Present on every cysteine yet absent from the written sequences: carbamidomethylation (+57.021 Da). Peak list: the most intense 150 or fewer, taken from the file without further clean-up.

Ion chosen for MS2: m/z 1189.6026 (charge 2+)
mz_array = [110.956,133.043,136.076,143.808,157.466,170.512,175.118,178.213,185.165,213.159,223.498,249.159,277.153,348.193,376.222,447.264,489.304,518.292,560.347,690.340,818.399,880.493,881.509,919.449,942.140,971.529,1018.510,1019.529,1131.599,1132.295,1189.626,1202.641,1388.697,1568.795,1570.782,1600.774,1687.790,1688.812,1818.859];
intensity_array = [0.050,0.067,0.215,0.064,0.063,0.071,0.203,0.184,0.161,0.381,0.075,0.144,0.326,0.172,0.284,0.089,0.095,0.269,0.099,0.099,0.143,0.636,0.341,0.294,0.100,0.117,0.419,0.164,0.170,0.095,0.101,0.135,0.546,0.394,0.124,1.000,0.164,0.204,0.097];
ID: VLYLAMSPDGEAIVTGAGDETLR
Estimated confidence: firm, 99%
Not ruled out: n/a
Mods: none
Molecular formula: C103H168N26O36S
Mass error: +3.0 ppm
Share of listed intensity explained: 65%
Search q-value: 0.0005
Observed mass: 2377.191 Da
Order not shown by the fragments: V1-L2, P8-D9, G10-E11, G16-A17, G18-D19, E20-L22
Assignments:
Imm-Y 136.076
y1 175.118
a2 185.165
b2 213.159
internal-LY-CO 249.159
internal-LY 277.153
internal-YLA 348.193
b3 376.222
b4 489.304
y4 518.292
b5 560.347
y6 690.340
y8 818.399
y9 919.449
y10 1018.510
y11 1131.599
y12 1202.641
y14 1388.697
y16 1600.774
y17 1687.790
y18 1818.859

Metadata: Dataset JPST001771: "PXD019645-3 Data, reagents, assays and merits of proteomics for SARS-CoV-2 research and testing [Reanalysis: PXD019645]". Conditions of this sample: material: cells. Digested with trypsin. Measurements were performed with Orbitrap Fusion Lumos as the instrument.